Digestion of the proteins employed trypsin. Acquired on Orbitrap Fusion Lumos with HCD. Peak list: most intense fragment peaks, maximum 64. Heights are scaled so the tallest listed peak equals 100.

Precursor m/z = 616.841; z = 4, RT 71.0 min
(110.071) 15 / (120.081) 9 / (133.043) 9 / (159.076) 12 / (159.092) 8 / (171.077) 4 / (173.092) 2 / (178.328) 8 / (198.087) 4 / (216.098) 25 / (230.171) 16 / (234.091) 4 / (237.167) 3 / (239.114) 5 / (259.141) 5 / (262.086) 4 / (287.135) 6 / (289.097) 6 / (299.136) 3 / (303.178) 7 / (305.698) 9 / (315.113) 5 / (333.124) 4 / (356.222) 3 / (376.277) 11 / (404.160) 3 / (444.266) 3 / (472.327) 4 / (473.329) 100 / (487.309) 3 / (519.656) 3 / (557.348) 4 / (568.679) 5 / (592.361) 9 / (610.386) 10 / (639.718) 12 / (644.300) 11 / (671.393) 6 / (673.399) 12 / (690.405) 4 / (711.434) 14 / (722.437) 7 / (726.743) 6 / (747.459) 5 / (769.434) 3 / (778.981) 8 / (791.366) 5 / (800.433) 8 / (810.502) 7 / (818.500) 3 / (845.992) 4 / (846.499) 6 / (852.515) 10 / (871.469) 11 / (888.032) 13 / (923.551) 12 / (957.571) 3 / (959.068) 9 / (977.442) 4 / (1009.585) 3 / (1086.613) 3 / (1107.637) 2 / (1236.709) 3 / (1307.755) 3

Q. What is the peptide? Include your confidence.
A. SAGAC(+57.02)TAAAFLK(+229.16)EFVTHPK(+229.16) (confidence 99%)

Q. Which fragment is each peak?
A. 110.071 [H immonium], 120.081 [F immonium], 133.043 [C(cam) immonium], 159.076 [b2], 173.092 [internal-TA], 198.087 [b3-H2O], 216.098 [b3], 230.171 [whole tag], 234.091 [internal-C(+57.02)T-CO], 237.167 [y2 2+], 239.114 [internal-TH], 259.141 [a4], 262.086 [internal-C(+57.02)T], 287.135 [b4], 289.097 [internal-GAC(+57.02)], 305.698 [y3 2+], 315.113 [internal-AC(+57.02)T-H2O], 333.124 [internal-AC(+57.02)T], 356.222 [y4 2+], 376.277 [y1], 404.160 [internal-AC(+57.02)TA], 473.329 [y2], 487.309 [internal-K(+229.16)E], 519.656 [y9 3+], 568.679 [y10 3+], 592.361 [y11 3+], 610.386 [y3], 639.718 [y13 3+], 673.399 [y14 3+], 711.434 [y4], 722.437 [y8 2+], 726.743 [y15 3+], 747.459 [internal-FLK(+229.16)E], 769.434 [y17 3+], 778.981 [y9 2+], 810.502 [y5], 852.515 [y10 2+], 888.032 [y11 2+], 923.551 [y12 2+], 957.571 [y6], 959.068 [y13 2+], 1009.585 [y14 2+], 1086.613 [y7]

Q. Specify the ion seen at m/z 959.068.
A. m/z 959.068 is due to y13 2+, that is, the last 13 residues (AAAFLKEFVTHPK), charge 2+.

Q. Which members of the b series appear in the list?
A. b2, b3 and b4.

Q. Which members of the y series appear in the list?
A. y1, y2, y3, y4, y5, y6, y7, y8, y9, y10, y11, y12, y13, y14, y15 and y17.